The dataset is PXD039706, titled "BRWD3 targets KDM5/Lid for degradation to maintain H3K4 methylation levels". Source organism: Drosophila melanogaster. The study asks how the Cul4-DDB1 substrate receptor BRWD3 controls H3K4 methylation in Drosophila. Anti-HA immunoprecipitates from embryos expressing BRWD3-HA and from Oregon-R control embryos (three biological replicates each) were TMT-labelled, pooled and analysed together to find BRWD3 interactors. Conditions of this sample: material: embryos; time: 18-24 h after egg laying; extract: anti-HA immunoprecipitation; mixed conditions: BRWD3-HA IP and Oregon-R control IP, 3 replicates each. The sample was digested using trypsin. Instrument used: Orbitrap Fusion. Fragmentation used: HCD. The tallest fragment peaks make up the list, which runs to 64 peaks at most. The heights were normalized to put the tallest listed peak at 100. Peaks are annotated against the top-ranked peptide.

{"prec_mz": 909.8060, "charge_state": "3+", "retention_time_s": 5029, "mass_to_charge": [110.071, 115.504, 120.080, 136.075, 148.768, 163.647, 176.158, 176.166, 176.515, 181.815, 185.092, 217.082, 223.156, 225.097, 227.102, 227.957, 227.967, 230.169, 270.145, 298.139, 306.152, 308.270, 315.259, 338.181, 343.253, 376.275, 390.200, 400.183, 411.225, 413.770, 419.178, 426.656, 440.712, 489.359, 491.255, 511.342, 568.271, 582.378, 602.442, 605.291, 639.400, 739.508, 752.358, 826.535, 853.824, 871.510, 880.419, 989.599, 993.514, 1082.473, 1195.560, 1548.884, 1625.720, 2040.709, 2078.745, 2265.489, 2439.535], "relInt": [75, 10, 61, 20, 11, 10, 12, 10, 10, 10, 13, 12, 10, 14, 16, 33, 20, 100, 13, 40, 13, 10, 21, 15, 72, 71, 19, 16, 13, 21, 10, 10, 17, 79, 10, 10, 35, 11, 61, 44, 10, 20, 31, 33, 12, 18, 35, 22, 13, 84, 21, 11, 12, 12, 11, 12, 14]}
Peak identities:
- 376.275: y1
- 489.359: y2
- 602.442: y3
- 739.508: y4
- 826.535: y5
- 413.770: y5^2
- 989.599: y6
- 390.200: b1
- 605.291: b3
- 752.358: b4
- 880.419: b5
- 1082.473: b7
- 1195.560: b8
- 1625.720: b12
- 217.082: int. SE
- 225.097: int. SH
- 338.181: int. SHL
- 110.071: imm H
- 120.080: imm F
- 136.075: imm Y
- 230.169: cleaved tag
Sequence: [+229.1629]-C[+57.0215]TNFQSDIVDSEIYSHLLK[+229.1629] - 99%
PTMs: a TMT 6/10/11-plex tag on the N-terminus, carbamidomethylation on C1 and a TMT 6/10/11-plex tag on K19
Formula: C115[13C]8H193N27[15N]2O38S
Precursor error: -1.1 ppm
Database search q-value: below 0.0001
Measured neutral mass: 2726.396 Da
Order taken from the database: T2-N3, S6-D7, V9-E12